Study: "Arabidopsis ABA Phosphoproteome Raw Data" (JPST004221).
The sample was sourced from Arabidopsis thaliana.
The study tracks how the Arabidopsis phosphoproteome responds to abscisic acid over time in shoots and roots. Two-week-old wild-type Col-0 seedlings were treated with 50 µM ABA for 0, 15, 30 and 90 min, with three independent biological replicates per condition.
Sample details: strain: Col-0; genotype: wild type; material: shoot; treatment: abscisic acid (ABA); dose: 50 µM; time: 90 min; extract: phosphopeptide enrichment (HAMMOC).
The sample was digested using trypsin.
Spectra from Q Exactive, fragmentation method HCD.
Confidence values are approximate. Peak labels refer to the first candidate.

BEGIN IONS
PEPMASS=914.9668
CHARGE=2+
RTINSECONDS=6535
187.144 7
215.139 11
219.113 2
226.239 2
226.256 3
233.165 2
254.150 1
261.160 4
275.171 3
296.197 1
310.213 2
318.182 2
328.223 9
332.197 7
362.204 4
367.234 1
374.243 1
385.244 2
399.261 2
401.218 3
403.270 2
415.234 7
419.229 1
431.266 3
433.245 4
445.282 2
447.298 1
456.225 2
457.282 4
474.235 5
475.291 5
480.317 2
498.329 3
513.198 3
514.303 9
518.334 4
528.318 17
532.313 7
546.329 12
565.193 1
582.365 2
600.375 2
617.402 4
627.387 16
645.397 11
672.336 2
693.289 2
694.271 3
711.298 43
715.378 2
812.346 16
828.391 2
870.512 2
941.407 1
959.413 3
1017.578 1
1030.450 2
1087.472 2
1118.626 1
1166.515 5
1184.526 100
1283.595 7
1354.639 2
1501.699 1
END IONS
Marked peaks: y2 +QK 275.171 | y3 +S 362.204 | y4 +C(+47.98) 513.198 | y6 +PT 711.298 | y7 +T 812.346 | y8 +F 959.413 | y9 +A 1030.450 | y10 +G 1087.472 | y11 +P 1184.526 | y12 +V 1283.595 | y13 +A 1354.639 | y14 +F 1501.699 | b2 +TI 215.139 | b3 +L 328.223 | b4 +F 475.291 | b5 +A 546.329 | b6 +V 645.397 | b9 +PGA 870.512 | b10 +F 1017.578 | b11 +T 1118.626 | y6-H2O 693.289 | y6-NH3 694.271 | y8-H2O 941.407 | y11-H2O 1166.515 | b3-H2O 310.213 | b4-H2O 457.282 | b5-H2O 528.318 | b6-H2O 627.387 | a2 187.144 | a4 447.298 | a5 518.334 | a6 617.402 | int FA 219.113 | int LF-CO 233.165 | int VPG 254.150 | int LF 261.160 | int FAV 318.182 | int LFA 332.197 | int ILF 374.243 | int FAVP 415.234 | int LFAV 431.266 | int ILFA 445.282 | int PGAFT 474.235 | int PTC(+47.98)SQ 565.193
Sequence: TILFAVPGAFTPTC(+47.98)SQK (prob. 0.90)
Modified residues: trioxidation on C14; Molecular formula: C82H129N19O26S; Error: +6.2 ppm; Backbone bonds with an ion: 13 of 16; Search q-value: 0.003; From protein: Peroxiredoxin-2E, chloroplastic (PRXIIE, Q949U7); Protein positions: 108-124; Measured neutral mass: 1827.919 Da